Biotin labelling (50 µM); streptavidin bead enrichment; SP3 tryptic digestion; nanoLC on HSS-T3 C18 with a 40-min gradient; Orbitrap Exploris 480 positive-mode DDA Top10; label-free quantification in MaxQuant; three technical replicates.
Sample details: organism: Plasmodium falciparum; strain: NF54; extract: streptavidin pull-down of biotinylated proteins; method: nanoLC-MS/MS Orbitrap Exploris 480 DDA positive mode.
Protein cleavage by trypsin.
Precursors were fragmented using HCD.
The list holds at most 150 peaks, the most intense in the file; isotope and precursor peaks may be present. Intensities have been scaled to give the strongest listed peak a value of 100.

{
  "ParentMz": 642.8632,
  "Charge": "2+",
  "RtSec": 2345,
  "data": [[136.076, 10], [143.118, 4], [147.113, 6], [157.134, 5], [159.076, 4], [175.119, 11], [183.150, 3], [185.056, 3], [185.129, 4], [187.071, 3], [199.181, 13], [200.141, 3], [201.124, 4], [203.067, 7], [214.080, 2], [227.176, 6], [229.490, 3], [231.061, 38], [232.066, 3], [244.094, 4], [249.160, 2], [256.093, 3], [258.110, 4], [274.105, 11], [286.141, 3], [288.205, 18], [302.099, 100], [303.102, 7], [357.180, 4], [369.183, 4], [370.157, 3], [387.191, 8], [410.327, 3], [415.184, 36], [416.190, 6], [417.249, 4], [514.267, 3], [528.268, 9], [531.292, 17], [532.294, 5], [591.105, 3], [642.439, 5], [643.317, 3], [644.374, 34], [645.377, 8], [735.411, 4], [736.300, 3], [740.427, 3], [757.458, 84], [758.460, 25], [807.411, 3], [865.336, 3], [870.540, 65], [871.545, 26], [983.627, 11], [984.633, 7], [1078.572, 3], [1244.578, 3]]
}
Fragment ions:
m/z 157.134: int(AL-28)
m/z 159.076: int(DA-28)
m/z 175.119: y1
m/z 185.129: int(AL)
m/z 187.071: int(DA)
m/z 199.181: int(LI-28)
m/z 203.067: a2
m/z 227.176: int(LI)
m/z 231.061: b2
m/z 232.066: b2 isotope
m/z 244.094: int(NE)
m/z 274.105: a3
m/z 288.205: y2
m/z 302.099: b3
m/z 303.102: b3 isotope
m/z 357.180: int(LNE)
m/z 387.191: a4
m/z 415.184: b4
m/z 416.190: b4 isotope
m/z 417.249: y3
m/z 514.267: y4-17
m/z 528.268: b5
m/z 531.292: y4
m/z 532.294: y4 isotope
m/z 740.427: y6-17
m/z 757.458: y6
m/z 758.460: y6 isotope
m/z 870.540: y7
m/z 871.545: y7 isotope
m/z 983.627: y8
m/z 984.633: y8 isotope
Assignment: DDALIILNEIR, confident, 99%
Modifications: none | Formula: C56H97N15O19 | Mass error: +2.6 ppm | Intensity explained: 80% | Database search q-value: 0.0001 | Neutral mass: 1283.712 Da | Residues whose order the peaks leave open: none